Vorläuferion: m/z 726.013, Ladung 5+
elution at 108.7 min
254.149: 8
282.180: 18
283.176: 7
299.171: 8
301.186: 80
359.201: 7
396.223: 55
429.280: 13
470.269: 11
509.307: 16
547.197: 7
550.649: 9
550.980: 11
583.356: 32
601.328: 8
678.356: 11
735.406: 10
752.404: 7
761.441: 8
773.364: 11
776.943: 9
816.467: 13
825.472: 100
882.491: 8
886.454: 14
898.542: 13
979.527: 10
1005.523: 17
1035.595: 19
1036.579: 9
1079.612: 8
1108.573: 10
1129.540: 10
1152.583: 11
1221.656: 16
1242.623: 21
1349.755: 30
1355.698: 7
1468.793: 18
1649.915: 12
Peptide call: IISGSEADIKVGNALPLANIPVGTFIHNIELKPGK
Match confidence: 90%
Alternatives: nothing close
Bond coverage: 10 of 34
From protein: Large ribosomal subunit protein uL2 (rplB, A0AAX1K108)
Protein positions: 116-150
Taxon: Streptococcus mutans
Neutral mass: 3625.029 Da
Order not shown by the fragments: I1-D8, K10-A14, P16-I20, V22-I26, N28-L31, P33-K35
Fragment annotation:
254.149: 8 "internal PVG"
282.180: 18 "internal ALP"
283.176: 7 "y3-H2O"
299.171: 8 "internal NAL"
301.186: 80 "y3"
359.201: 7 "?"
396.223: 55 "internal NALP"
429.280: 13 "y4"
470.269: 11 "?"
509.307: 16 "internal PLANI"
547.197: 7 "?"
550.649: 9 "y15+++"
550.980: 11 "y15+++ iso1"
583.356: 32 "?"
601.328: 8 "?"
678.356: 11 "b14++"
735.406: 10 "?"
752.404: 7 "?"
761.441: 8 "?"
773.364: 11 "b8"
776.943: 9 "y14++"
816.467: 13 "y15-H2O++"
825.472: 100 "y15++"
882.491: 8 "?"
886.454: 14 "b9"
898.542: 13 "y8"
979.527: 10 "?"
1005.523: 17 "?"
1035.595: 19 "y9"
1036.579: 9 "?"
1079.612: 8 "y20++"
1108.573: 10 "?"
1129.540: 10 "?"
1152.583: 11 "?"
1221.656: 16 "?"
1242.623: 21 "?"
1349.755: 30 "?"
1355.698: 7 "b14"
1468.793: 18 "b15"
1649.915: 12 "y15"

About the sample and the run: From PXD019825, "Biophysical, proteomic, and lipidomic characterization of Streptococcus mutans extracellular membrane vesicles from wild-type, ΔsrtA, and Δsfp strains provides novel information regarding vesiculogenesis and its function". The sample comes from Streptococcus mutans serotype C. Experimental condition: material: cytoplasmic membrane; medium: Terleckyj defined medium; genotype: srtA deletion. The peptides come from proteins digested with trypsin. Mass spectrometer: Q Exactive HF.